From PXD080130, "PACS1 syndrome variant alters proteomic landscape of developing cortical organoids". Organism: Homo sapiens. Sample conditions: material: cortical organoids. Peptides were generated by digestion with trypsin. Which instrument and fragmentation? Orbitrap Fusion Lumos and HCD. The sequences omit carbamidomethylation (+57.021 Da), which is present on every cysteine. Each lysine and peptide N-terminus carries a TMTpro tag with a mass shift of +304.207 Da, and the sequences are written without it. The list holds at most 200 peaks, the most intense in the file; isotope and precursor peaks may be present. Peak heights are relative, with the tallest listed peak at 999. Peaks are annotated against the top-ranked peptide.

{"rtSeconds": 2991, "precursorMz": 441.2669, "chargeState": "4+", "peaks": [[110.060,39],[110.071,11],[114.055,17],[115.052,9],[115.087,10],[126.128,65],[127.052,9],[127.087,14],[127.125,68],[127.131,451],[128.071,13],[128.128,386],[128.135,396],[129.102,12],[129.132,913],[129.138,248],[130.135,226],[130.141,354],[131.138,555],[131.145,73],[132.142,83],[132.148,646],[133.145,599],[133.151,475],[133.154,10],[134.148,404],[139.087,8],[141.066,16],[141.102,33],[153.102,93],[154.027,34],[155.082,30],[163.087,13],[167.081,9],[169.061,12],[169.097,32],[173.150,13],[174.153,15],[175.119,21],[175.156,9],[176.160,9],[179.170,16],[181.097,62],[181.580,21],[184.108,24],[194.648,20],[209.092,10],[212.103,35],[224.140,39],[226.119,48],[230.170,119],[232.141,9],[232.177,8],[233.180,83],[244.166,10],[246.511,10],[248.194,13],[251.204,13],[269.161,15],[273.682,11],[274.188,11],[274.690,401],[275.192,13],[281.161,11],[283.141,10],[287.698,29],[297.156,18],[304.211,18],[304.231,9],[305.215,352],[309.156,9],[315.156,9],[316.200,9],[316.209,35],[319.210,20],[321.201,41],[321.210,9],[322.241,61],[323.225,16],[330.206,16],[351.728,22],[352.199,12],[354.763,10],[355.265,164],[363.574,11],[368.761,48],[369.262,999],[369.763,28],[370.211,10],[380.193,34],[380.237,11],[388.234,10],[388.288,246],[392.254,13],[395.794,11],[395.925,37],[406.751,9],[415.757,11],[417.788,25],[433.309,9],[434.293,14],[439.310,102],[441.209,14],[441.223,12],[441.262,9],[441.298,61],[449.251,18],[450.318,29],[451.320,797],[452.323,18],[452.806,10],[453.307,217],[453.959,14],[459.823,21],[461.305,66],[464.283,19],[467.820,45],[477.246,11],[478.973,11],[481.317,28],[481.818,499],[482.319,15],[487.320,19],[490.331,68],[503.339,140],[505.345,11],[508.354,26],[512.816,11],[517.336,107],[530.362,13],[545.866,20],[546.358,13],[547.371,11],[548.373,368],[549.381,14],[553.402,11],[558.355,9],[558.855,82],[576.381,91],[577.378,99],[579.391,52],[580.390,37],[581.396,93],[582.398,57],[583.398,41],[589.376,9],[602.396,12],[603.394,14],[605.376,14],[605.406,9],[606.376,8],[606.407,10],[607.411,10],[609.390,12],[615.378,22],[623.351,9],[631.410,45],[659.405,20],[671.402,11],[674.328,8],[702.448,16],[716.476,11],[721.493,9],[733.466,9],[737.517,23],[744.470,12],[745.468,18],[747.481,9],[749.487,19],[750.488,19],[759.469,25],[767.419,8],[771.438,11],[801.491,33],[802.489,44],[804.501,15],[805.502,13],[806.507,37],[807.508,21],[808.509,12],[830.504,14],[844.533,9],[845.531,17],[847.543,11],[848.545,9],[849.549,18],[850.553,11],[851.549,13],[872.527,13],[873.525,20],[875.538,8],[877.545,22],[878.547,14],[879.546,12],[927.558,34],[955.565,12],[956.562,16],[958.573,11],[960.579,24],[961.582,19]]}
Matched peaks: 451.32: y1; 548.37: y2; 274.69: y2++; 737.52: b1; 369.26: b1++; 417.79: b2++; 453.31: b3++; 481.82: b4++; 517.34: b5++; 433.31: y1-H2O; 434.29: y1-NH3; 530.36: y2-H2O; 631.41: y3-H3PO4; 316.21: y3-H3PO4++; 702.45: y4-H3PO4; 351.73: y4-H3PO4++; 759.47: y5-H3PO4; 380.24: y5-H3PO4++; 830.50: y6-H3PO4; 415.76: y6-H3PO4++; 927.56: y7-H3PO4; 464.28: y7-H3PO4++; 558.86: b6-H3PO4++; 141.10: internal PA-CO; 169.10: internal PA; 226.12: internal PAG; 297.16: internal PAGA; 305.22: cleaved tag; 126.13: tag reporter; 127.13: tag reporter; 127.13: tag reporter; 128.13: tag reporter; 128.14: tag reporter; 129.13: tag reporter; 129.14: tag reporter; 130.14: tag reporter; 130.14: tag reporter; 131.14: tag reporter; 131.15: tag reporter; 132.14: tag reporter; 132.15: tag reporter; 133.15: tag reporter; 133.15: tag reporter; 133.15: tag reporter; 134.15: tag reporter; 275.19: y2++ M+1; 369.76: b1++ M+1; 452.32: y1 M+1; 482.32: b4++ M+1; 549.38: y2 M+1
Hits:
1. KPAGAT(+79.97)PK	99%
Modifications: phosphorylation on T6; Chemical formula: C58[13C]21H136N13[15N]6O22P; Calculated monoisotopic mass: 1761.0372 Da; Mass error: +0.8 ppm; Backbone bonds with an ion: 7 of 7; Species: Homo sapiens; Order not fixed by the main ion series: none